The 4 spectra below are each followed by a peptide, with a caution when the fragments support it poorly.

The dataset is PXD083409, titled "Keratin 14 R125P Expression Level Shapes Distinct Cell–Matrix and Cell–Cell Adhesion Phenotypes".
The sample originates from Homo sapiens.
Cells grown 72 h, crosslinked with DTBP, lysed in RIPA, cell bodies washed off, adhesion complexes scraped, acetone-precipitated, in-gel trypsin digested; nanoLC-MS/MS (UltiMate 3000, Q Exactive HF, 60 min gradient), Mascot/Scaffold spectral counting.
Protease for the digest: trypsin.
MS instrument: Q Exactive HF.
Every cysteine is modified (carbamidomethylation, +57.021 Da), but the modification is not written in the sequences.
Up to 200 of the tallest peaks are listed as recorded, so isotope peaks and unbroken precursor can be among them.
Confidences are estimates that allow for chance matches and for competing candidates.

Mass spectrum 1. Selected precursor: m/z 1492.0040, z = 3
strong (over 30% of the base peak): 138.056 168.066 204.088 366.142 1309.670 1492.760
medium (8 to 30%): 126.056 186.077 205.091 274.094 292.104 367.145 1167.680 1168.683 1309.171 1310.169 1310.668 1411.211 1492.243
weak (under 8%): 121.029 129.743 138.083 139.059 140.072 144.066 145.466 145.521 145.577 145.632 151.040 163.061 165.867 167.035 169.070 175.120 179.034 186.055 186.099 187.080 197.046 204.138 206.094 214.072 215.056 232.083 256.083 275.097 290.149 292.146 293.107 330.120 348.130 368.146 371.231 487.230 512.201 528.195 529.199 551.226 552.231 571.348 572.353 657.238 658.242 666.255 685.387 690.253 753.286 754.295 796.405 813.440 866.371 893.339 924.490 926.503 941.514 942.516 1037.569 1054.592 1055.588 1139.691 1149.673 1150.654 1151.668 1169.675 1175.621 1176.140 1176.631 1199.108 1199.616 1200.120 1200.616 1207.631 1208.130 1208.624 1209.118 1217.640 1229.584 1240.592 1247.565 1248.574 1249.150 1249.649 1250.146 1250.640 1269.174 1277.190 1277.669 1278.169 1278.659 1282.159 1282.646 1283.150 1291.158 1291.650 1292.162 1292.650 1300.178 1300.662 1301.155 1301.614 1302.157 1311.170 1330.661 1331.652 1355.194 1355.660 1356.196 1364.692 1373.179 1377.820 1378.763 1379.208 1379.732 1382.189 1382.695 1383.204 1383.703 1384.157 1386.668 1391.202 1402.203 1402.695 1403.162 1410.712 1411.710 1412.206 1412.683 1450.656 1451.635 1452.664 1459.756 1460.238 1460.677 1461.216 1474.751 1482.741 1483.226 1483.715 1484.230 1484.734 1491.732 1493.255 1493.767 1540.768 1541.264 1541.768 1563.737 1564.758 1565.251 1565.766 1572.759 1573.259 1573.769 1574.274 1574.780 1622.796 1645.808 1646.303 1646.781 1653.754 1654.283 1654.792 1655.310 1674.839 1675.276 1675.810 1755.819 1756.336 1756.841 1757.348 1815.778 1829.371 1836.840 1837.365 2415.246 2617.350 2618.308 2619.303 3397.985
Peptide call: KIESINQQLLPLGN[Glycan:HexNAc4Hex5Fuc1NeuAc1]ISDNM[Oxidation]DR
Conf.: 0.90
Calculated mass: 4472.9621 Da
Matched intensity: 74%
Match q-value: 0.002
Protein's organism: Homo sapiens
Marked peaks: 138.056 HexNAc fragment, 139.059 HexNAc fragment 13C, 144.066 HexNAc fragment, 145.577 y2 2+, 168.066 HexNAc-2H2O, 169.070 HexNAc-2H2O 13C, 175.120 y1, 186.077 HexNAc-H2O, 187.080 HexNAc-H2O 13C, 204.088 HexNAc, 205.091 HexNAc 13C, 206.094 HexNAc 13C2, 274.094 NeuAc-H2O, 275.097 NeuAc-H2O 13C, 292.104 NeuAc, 293.107 NeuAc 13C, 366.142 HexHexNAc, 367.145 HexHexNAc 13C, 368.146 HexHexNAc 13C2, 487.230 y4-CH4SO, 528.195 Hex2HexNAc, 529.199 Hex2HexNAc 13C, 551.226 y4, 552.231 y4 13C, 571.348 b5, 572.353 b5 13C, 657.238 HexHexNAcNeuAc, 658.242 HexHexNAcNeuAc 13C, 753.286 y6, 754.295 y6 13C, 941.514 b8, 942.516 b8 13C, 1054.592 b9, 1055.588 b9 13C, 1139.691 a10, 1150.654 b10-NH3, 1167.680 b10, 1168.683 b10 13C, 1207.631 Y0 2+, 1208.130 Y0 2+ 13C, 1208.624 Y0 2+ 13C2, 1209.118 Y0 2+ 13C3, 1247.565 y11, 1248.574 y11 13C, 1309.171 Y1 2+, 1309.670 Y1 2+ 13C, 1310.169 Y1 2+ 13C2, 1310.668 Y1 2+ 13C3, 1377.820 b12, 1382.189 Y1+Fuc 2+, 1382.695 Y1+Fuc 2+ 13C, 1383.204 Y1+Fuc 2+ 13C2, 1383.703 Y1+Fuc 2+ 13C3, 1410.712 Y2 2+, 1411.211 Y2 2+ 13C, 1411.710 Y2 2+ 13C2, 1412.206 Y2 2+ 13C3, 1572.759 Y4 2+, 1573.259 Y4 2+ 13C, 1573.769 Y4 2+ 13C2, 1574.274 Y4 2+ 13C3

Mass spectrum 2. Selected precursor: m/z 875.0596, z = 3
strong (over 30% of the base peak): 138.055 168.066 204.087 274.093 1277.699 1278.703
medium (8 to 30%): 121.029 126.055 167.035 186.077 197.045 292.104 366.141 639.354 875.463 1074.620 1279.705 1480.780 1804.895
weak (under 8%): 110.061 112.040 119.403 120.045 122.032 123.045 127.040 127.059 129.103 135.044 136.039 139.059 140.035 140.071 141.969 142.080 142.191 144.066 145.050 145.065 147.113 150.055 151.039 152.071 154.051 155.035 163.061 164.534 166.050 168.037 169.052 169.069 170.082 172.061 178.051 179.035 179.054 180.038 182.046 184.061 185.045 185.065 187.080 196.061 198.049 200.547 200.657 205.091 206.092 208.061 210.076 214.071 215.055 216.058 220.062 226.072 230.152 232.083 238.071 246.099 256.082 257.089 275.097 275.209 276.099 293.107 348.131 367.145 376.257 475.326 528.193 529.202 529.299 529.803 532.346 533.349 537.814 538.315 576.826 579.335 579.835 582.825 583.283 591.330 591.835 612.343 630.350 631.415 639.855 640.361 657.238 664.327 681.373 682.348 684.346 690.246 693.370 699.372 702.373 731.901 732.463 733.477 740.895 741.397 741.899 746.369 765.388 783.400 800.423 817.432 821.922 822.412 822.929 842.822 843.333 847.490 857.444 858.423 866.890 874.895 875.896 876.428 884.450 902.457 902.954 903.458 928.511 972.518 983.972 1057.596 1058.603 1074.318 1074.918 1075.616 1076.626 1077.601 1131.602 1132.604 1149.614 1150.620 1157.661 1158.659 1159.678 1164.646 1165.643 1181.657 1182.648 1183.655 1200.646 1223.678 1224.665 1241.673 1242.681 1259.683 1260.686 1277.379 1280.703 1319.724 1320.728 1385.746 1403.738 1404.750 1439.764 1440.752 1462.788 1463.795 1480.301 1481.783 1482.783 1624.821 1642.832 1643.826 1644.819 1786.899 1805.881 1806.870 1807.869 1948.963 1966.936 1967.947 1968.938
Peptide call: LN[Glycan:HexNAc3Hex4NeuAc1]DTVGVTKK
Conf.: 0.90
Calculated mass: 2622.1529 Da
Matched intensity: 73%
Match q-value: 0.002
Protein's organism: Homo sapiens
Marked peaks: 129.103 y1-H2O, 138.055 HexNAc fragment, 139.059 HexNAc fragment 13C, 144.066 HexNAc fragment, 168.066 HexNAc-2H2O, 169.069 HexNAc-2H2O 13C, 186.077 HexNAc-H2O, 187.080 HexNAc-H2O 13C, 204.087 HexNAc, 205.091 HexNAc 13C, 206.092 HexNAc 13C2, 230.152 int. TK, 274.093 NeuAc-H2O, 275.097 NeuAc-H2O 13C, 276.099 NeuAc-H2O 13C2, 292.104 NeuAc, 293.107 NeuAc 13C, 366.141 HexHexNAc, 367.145 HexHexNAc 13C, 376.257 y3, 528.193 Hex2HexNAc, 532.346 y5, 533.349 y5 13C, 537.814 Y0 2+, 538.315 Y0 2+ 13C, 639.354 Y1 2+, 639.855 Y1 2+ 13C, 640.361 Y1 2+ 13C2, 732.463 y7, 740.895 Y2 2+, 741.397 Y2 2+ 13C, 741.899 Y2 2+ 13C2, 821.922 Y3 2+, 847.490 y8, 902.954 Y4 2+, 903.458 Y4 2+ 13C, 1074.620 Y0, 1075.616 Y0 13C, 1076.626 Y0 13C2, 1277.699 Y1, 1278.703 Y1 13C, 1279.705 Y1 13C2, 1280.703 Y1 13C3, 1480.780 Y2, 1481.783 Y2 13C, 1482.783 Y2 13C2, 1642.832 Y3, 1643.826 Y3 13C, 1644.819 Y3 13C2, 1804.895 Y4, 1966.936 Y5, 1967.947 Y5 13C, 1968.938 Y5 13C2

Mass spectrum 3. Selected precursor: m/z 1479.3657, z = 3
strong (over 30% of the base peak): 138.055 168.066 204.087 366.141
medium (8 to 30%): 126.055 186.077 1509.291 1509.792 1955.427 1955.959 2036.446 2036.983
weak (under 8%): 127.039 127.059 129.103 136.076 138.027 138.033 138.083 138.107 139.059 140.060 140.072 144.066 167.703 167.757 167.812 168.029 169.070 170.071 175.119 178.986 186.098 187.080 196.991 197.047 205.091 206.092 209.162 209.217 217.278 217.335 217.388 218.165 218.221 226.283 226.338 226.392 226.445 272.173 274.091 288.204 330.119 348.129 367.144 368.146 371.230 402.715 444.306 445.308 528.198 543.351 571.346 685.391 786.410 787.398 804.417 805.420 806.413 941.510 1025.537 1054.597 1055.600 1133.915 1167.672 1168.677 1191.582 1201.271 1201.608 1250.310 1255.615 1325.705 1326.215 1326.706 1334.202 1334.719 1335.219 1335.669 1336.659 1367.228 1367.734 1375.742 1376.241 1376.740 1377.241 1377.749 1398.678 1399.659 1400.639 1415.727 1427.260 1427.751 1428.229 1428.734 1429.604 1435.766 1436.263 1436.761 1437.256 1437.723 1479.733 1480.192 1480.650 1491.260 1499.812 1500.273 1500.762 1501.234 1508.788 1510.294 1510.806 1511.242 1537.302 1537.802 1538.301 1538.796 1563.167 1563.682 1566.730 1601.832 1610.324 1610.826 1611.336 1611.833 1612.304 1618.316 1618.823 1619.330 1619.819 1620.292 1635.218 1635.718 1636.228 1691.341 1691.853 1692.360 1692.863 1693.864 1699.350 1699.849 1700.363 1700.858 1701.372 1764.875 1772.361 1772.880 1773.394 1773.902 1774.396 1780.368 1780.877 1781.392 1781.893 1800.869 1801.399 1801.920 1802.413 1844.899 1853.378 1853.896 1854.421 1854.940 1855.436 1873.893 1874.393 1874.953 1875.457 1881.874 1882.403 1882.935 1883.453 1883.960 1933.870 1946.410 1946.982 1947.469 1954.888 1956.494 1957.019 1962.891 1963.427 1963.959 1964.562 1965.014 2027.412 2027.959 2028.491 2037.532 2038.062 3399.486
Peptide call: no peptide assigned

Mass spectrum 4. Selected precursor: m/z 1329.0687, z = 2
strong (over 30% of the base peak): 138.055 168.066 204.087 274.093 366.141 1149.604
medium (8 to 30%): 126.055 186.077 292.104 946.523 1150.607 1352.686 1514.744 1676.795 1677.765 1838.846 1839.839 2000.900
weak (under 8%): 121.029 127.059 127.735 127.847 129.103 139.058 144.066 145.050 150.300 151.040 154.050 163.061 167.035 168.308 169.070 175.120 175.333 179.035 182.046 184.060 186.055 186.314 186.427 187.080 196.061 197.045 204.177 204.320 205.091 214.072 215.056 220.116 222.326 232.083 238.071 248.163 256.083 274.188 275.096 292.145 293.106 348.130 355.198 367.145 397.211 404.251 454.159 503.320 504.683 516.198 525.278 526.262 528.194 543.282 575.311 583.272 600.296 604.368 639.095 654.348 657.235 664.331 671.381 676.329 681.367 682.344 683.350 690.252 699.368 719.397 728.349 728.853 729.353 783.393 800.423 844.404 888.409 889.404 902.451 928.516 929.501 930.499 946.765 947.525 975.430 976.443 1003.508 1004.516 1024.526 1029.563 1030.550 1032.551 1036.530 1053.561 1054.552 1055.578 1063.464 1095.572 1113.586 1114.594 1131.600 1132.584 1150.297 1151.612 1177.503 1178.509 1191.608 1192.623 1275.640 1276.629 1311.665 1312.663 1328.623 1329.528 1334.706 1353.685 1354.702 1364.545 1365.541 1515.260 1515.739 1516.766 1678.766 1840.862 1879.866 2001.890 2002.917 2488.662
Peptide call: LN[Glycan:HexNAc3Hex5NeuAc1]DTVGVTK
Conf.: 0.90
Calculated mass: 2656.1108 Da
Matched intensity: 78%
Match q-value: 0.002
Protein's organism: Homo sapiens
Marked peaks: 129.103 y1-H2O, 138.055 HexNAc fragment, 139.058 HexNAc fragment 13C, 144.066 HexNAc fragment, 168.066 HexNAc-2H2O, 169.070 HexNAc-2H2O 13C, 186.077 HexNAc-H2O, 187.080 HexNAc-H2O 13C, 204.087 HexNAc, 205.091 HexNAc 13C, 248.163 y2, 274.093 NeuAc-H2O, 275.096 NeuAc-H2O 13C, 292.104 NeuAc, 293.106 NeuAc 13C, 366.141 HexHexNAc, 367.145 HexHexNAc 13C, 404.251 y4, 503.320 y5, 528.194 Hex2HexNAc, 543.282 b5, 604.368 y6, 657.235 HexHexNAcNeuAc, 682.344 b7-NH3, 683.350 b7-NH3 13C, 699.368 b7, 719.397 y7, 946.523 Y0, 947.525 Y0 13C, 1149.604 Y1, 1150.607 Y1 13C, 1151.612 Y1 13C2, 1352.686 Y2, 1353.685 Y2 13C, 1514.744 Y3, 1515.739 Y3 13C, 1676.795 Y4, 1838.846 Y5, 1839.839 Y5 13C